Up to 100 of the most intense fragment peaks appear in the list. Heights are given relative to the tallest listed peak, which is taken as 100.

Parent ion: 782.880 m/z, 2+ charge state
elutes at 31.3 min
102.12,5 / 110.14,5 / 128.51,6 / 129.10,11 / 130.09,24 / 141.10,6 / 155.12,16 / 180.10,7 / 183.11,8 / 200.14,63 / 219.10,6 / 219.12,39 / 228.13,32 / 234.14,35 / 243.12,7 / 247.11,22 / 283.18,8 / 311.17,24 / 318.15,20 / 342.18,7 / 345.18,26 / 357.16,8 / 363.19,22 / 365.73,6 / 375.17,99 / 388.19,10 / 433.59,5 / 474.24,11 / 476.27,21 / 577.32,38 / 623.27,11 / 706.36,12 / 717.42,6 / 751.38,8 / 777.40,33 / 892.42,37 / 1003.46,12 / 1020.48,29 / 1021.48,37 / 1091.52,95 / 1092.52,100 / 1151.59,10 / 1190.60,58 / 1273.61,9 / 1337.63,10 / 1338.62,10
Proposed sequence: NLM[+15.9949]VAQDAETLESK (very strong)
PTMs: oxidation on M3; Chemical formula: C64H109N17O26S; Explained intensity: 82%; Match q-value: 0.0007; Residues whose order the peaks leave open: N1-L2, S13-K14
Peak assignments: [(129.10, "y1-H2O+"), (130.09, "y1-NH3+"), (200.14, "a2+"), (219.12, "int. M[+15.9949]V-CO"), (228.13, "b2+"), (234.14, "y2+"), (247.11, "int. M[+15.9949]V"), (311.17, "b3-CH4SO+"), (318.15, "int. M[+15.9949]VA"), (345.18, "y3-H2O+"), (357.16, "b3-H2O+"), (363.19, "y3+"), (375.17, "b3+"), (474.24, "b4+"), (476.27, "y4+"), (577.32, "y5+"), (706.36, "y6+"), (777.40, "y7+"), (892.42, "y8+"), (1003.46, "y9-NH3+"), (1020.48, "y9+"), (1091.52, "y10+"), (1092.52, "y10+ isotope"), (1190.60, "y11+"), (1337.63, "y12+")]

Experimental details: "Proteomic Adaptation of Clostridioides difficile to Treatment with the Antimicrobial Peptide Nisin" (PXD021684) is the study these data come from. This one is from Clostridioides difficile 630. Digestion protease: trypsin. The fragments were produced by HCD.